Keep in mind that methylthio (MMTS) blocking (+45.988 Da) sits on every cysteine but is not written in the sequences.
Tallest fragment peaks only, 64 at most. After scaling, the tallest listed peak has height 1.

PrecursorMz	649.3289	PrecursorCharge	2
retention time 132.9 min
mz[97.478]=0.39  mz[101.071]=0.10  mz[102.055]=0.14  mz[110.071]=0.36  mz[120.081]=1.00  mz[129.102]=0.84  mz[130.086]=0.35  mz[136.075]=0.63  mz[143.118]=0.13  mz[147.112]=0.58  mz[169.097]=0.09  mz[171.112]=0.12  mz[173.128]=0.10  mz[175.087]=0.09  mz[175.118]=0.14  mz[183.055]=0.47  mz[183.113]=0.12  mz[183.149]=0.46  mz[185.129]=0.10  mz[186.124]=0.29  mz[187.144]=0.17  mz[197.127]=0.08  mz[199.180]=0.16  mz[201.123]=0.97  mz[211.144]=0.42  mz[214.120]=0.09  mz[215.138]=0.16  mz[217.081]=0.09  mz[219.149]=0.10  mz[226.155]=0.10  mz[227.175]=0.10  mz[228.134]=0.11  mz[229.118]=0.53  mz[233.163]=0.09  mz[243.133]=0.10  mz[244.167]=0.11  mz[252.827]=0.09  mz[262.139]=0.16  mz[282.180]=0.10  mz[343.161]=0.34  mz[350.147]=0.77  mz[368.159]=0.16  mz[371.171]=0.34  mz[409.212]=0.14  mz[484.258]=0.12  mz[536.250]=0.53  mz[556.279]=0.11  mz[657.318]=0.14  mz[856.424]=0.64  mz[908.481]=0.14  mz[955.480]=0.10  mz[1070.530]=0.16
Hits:
  DLNVAQTFFDK, probability 0.90
Molecular formula: C59H88N14O19; Calculated monoisotopic mass: 1296.6350 Da; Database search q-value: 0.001; Residues the ladder does not order: D1-L2, A5-Q6
Fragment annotation:
101.071	immonium Q
120.081	immonium F
129.102	y1-H2O
130.086	y1-NH3
147.112	y1
201.123	a2
229.118	b2
262.139	y2
343.161	b3
409.212	y3
556.279	y4
657.318	y5
856.424	y7
955.480	y8

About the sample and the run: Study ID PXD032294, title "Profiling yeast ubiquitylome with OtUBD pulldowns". The sample was obtained from Saccharomyces cerevisiae. The protease used was trypsin. Recorded on Q Exactive.